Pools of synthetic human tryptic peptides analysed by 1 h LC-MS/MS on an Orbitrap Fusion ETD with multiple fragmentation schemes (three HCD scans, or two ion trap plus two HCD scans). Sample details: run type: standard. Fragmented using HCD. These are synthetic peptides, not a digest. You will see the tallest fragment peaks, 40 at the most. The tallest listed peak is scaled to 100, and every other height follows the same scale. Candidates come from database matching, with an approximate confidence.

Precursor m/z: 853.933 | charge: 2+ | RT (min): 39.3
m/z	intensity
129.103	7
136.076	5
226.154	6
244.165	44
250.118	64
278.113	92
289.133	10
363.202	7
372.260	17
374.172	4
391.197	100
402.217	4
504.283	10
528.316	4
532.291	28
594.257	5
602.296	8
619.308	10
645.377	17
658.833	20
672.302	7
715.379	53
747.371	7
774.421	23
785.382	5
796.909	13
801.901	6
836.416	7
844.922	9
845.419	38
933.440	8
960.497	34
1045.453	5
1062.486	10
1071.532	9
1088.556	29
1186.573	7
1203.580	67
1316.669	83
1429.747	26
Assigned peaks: 244.165: y2 | 372.260: y3 | 532.291: y4 | 645.377: y5 | 774.421: y6 | 960.497: y7 | 1088.556: y8 | 1203.580: y9 | 602.296: y9++ | 1316.669: y10 | 658.833: y10++ | 1429.747: y11 | 715.379: y11++ | 796.909: y12++ | 278.113: b2 | 391.197: b3 | 504.283: b4 | 619.308: b5 | 747.371: b6 | 933.440: b7 | 1062.486: b8 | 129.103: y1-H2O | 226.154: y2-H2O | 1071.532: y8-NH3 | 374.172: b3-NH3 | 1045.453: b8-NH3 | 250.118: a2 | 363.202: a3 | 844.922: p-H2O++ | 845.419: p-NH3++ | 289.133: int. C(cam)K | 402.217: int. IC(cam)K | 136.076: immonium Y
Likeliest peptide: NYILDQWEIC(cam)KPK
Confidence: 0.99
Close rivals: none close
Modified residues: carbamidomethylation on C10 | Theoretical neutral mass: 1705.8498 Da | Matched intensity: 96%